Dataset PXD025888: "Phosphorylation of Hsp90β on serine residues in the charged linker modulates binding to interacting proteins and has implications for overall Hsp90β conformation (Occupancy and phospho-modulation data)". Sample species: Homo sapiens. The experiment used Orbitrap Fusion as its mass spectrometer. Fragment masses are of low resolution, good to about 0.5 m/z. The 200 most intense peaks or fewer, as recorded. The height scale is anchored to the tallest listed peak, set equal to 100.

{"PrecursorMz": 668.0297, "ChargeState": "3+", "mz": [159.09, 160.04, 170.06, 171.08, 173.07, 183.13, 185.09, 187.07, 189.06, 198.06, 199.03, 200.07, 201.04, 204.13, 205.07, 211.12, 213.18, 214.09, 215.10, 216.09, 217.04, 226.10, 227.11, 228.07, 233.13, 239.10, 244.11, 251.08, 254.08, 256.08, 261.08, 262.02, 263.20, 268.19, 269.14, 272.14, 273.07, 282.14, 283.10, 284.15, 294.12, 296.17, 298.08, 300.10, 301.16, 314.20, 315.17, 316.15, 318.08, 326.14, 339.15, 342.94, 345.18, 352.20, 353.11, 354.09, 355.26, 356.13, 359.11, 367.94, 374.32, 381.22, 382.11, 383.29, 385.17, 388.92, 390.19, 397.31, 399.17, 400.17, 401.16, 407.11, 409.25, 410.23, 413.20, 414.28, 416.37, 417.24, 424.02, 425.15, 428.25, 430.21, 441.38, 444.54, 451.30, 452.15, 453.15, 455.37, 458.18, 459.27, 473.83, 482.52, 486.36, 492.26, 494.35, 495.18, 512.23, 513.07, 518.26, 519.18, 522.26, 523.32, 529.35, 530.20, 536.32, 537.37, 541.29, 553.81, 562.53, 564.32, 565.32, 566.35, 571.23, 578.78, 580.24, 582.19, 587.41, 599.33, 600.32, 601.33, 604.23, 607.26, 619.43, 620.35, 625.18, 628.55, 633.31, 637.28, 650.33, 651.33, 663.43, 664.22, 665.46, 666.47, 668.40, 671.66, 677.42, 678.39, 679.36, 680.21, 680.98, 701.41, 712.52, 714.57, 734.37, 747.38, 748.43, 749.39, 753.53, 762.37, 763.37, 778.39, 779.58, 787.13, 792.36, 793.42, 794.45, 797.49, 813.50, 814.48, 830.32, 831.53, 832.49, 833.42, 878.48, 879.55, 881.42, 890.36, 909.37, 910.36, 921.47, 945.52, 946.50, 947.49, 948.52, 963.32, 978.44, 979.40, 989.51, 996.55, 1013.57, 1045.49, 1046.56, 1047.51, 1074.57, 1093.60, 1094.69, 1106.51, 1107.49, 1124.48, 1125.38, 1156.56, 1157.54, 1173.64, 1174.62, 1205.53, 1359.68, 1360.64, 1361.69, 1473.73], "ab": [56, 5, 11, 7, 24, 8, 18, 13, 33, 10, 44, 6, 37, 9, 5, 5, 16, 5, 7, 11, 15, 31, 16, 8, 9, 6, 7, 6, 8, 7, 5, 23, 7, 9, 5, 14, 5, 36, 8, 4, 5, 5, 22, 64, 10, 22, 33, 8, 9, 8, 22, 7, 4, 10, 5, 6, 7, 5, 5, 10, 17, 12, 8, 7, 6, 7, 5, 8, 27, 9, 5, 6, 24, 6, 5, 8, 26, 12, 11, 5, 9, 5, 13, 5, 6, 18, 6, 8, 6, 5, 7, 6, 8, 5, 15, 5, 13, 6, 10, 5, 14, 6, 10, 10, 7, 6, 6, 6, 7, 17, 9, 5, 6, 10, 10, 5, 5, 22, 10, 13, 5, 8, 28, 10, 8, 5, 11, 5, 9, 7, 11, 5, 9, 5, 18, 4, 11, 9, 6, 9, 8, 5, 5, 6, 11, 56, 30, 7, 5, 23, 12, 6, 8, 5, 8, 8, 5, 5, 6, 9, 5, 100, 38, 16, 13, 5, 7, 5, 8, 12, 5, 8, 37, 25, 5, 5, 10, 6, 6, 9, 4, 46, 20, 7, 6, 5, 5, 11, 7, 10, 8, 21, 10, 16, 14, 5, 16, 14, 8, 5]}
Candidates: {"DTTVIIWQVDPDTHLLK[Label:13C(6)15N(2)]": "99%"}
PTMs: a heavy SILAC label on K17
Formula: C85[13C]6H144N20[15N]2O28
Calculated monoisotopic mass: 2001.0662 Da
Precursor error: +0.5 ppm
Intensity explained: 31%
Cleavages seen: 13 of 16
Source protein: WD repeat-containing protein 26 (WDR26, Q9H7D7)
Residues: 376-392
Taxon: Homo sapiens
Measured neutral mass: 2001.067 Da
Stretches of unproven order: D1-T2, V4-I5, L16-K17
Fragment matches:
831.53  y7+
300.10  b3-H2O+
159.09  Imm-W
1045.49  y9+
199.03  b2-H2O+
832.49  y7+ isotope
946.50  y8+
189.06  a2+
619.43  y5+
399.17  b4-H2O+
416.37  y7++
947.49  y8+ isotope
1046.56  y9+ isotope
1359.68  y11+
1173.64  y10+
217.04  b2+
1360.64  y11+ isotope
1174.62  y10+ isotope
512.23  b5-H2O+
381.22  y3+
734.37  y6+
530.20  b5+
518.26  y4+
367.94  y6++
620.35  y5+ isotope
814.48  y7-NH3+
268.19  y2+
400.17  b4-H2O+ isotope
318.08  b3+
513.07  b5-H2O+ isotope
519.18  y4+ isotope